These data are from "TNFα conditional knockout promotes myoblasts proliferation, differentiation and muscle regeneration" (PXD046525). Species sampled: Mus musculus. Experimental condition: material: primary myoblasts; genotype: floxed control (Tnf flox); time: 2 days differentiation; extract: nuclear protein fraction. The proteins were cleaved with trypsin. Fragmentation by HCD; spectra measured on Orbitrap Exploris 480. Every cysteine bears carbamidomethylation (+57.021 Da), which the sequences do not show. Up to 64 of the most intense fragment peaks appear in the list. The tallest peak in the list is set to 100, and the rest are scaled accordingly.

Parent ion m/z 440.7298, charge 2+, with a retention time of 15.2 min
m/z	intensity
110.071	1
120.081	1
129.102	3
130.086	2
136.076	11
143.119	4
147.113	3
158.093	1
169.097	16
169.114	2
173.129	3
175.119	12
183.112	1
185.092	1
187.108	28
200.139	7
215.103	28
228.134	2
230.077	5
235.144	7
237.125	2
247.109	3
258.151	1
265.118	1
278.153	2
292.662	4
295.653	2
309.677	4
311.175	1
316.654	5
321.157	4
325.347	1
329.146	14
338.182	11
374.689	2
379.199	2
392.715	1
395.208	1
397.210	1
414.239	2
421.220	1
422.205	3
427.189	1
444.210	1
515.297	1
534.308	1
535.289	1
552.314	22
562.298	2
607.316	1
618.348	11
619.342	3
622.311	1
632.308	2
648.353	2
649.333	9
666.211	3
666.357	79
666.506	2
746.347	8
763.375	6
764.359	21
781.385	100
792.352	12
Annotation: 136.076 (Y immonium), 158.093 (y_1-NH3), 175.119 (y_1), 187.108 (a_2), 200.139 (internal-NL-CO), 215.103 (b_2), 228.134 (internal-NL), 230.077 (internal-DN), 237.125 (internal-TY-CO), 247.109 (internal-TY-H2O), 265.118 (internal-TY), 321.157 (y_2-NH3), 329.146 (b_3), 338.182 (y_2), 421.220 (y_3-H2O), 422.205 (y_3-NH3), 444.210 (internal-DNLT), 534.308 (y_4-H2O), 535.289 (y_4-NH3), 552.314 (y_4), 648.353 (y_5-H2O), 649.333 (y_5-NH3), 666.357 (y_5), 763.375 (y_6-H2O), 764.359 (y_6-NH3), 781.385 (y_6)
What it could be:
- VDNLTYR (very high, 99%)
PTMs: none
Molecular formula: C38H61N11O13
Calculated mass: 879.4450 Da
Precursor error: +0.0 ppm
Share of listed intensity explained: 76%
Cleavages seen: 5 of 6
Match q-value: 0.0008
Source protein: Serine/arginine-rich splicing factor 2 (Srsf2, Q62093)
Observed mass: 879.445 Da